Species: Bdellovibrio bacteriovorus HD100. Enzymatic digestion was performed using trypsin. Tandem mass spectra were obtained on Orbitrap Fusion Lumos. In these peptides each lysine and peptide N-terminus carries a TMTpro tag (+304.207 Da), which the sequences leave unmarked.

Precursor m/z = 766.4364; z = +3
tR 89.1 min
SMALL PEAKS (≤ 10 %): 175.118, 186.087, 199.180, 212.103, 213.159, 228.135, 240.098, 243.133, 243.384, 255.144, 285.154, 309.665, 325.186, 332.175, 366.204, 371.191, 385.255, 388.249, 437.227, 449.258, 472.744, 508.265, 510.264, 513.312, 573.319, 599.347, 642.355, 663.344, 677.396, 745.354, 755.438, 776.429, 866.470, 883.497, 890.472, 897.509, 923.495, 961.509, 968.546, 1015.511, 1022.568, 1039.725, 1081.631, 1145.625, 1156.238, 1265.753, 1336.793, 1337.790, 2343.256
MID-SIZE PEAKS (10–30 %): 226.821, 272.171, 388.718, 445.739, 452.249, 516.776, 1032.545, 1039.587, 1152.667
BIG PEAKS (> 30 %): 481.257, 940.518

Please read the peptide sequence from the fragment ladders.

The neutral mass of the precursor (m/z 766.4364, 3+) is 2296.287 Da.

Reading the y ions from the C-terminus, with water plus a proton (19.018) as the start:
y1 175.118: +156.100 = R
y2 272.171: +97.053 = P
y3 385.255: +113.084 = L/I
y4 513.312: +128.057 = Q
y5 642.355: +129.043 = E
y6 755.438: +113.083 = L/I
y7 883.497: +128.059 = Q
y8 940.518: +57.021 = G
y9 1039.587: +99.069 = V
y10 1152.667: +113.080 = L/I
y11 1265.753: +113.086 = L/I
y12 1336.793: +71.040 = A
The whole peptide (MH+) lies 960.50 above the last y ion, matching an unresolved gap

Reading from the N-terminal end, the b series starts at a proton (1.007):
b1 452.249: +451.242 = M(+15.99) with the terminal +304.21
b3 663.344: +211.095 = a gap (could be N + P, in either order)
b4 776.429: +113.085 = L/I
b5 890.472: +114.043 = N
b6 961.509: +71.037 = A
b7 1032.545: +71.036 = A
b8 1145.625: +113.080 = L/I

That gives M[+15.9949][211.095]LNAALLVGQLEQLPR; these steps do not settle the rest. Mass does not tell L from I, so L stands for either.

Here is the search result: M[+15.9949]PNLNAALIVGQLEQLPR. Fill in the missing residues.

211.095 = PN (calculated 211.096)
Calculated mass 2296.290 Da; observed 2296.287 Da.

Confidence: firm
Labelled peaks: y1+ = 175.118 | int NA = 186.087 | int PN = 212.103 | int IV = 213.159 | int NL = 228.135 | int LE = 243.133 | y2-NH3+ = 255.144 | y2+ = 272.171 | int VGQ = 285.154 | int PNL = 325.186 | int QLE = 371.191 | y3+ = 385.255 | b1+ = 452.249 | int PNLNA = 510.264 | y4+ = 513.312 | b3-CH4SO+ = 599.347 | y5+ = 642.355 | b3+ = 663.344 | y6+ = 755.438 | b4+ = 776.429 | y7-NH3+ = 866.470 | y7+ = 883.497 | b5+ = 890.472 | b6-CH4SO+ = 897.509 | y8-NH3+ = 923.495 | y8+ = 940.518 | b6+ = 961.509 | b7-CH4SO+ = 968.546 | b7-NH3+ = 1015.511 | y9-NH3+ = 1022.568 | b7+ = 1032.545 | y9+ = 1039.587 | b8-CH4SO+ = 1081.631 | b8+ = 1145.625 | y10+ = 1152.667 | y11+ = 1265.753 | y12+ = 1336.793 | y12+ 13C = 1337.790